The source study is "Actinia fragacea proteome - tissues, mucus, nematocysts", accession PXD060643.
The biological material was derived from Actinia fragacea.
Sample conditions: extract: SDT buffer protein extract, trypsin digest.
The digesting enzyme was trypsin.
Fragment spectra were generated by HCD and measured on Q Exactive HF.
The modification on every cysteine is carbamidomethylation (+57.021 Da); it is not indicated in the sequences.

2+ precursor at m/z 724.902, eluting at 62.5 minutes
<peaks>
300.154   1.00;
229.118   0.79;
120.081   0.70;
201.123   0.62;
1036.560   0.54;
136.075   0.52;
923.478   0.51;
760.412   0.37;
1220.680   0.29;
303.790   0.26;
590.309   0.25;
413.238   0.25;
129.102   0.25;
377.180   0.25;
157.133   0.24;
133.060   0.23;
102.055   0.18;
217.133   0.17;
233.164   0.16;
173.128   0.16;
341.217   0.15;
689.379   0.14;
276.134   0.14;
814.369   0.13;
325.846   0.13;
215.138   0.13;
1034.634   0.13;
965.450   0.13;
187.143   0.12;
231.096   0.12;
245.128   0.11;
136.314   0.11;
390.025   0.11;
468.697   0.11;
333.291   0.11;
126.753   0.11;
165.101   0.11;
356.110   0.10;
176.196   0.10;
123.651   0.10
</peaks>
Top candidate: VEAIIYAVESINK
Confidence: 99%
Modifications: none; Formula: C66H109N15O21; Share of listed intensity explained: 56%; Backbone bonds with an ion: 7 of 12; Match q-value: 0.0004; Source protein: Metabotropic glutamate receptor 8-like (LOC116297229, A0A6P8I172); Order not fixed by the main ion series: V1-E2, E9-K13
Matched peaks: 300.154 b3 | 229.118 b2 | 201.123 a2 | 1036.560 y9 | 136.075 imm(Y) | 923.478 y8 | 760.412 b7 | 1220.680 y11 | 590.309 y5 | 413.238 b4 | 129.102 y1-H2O | 102.055 imm(E) | 689.379 b6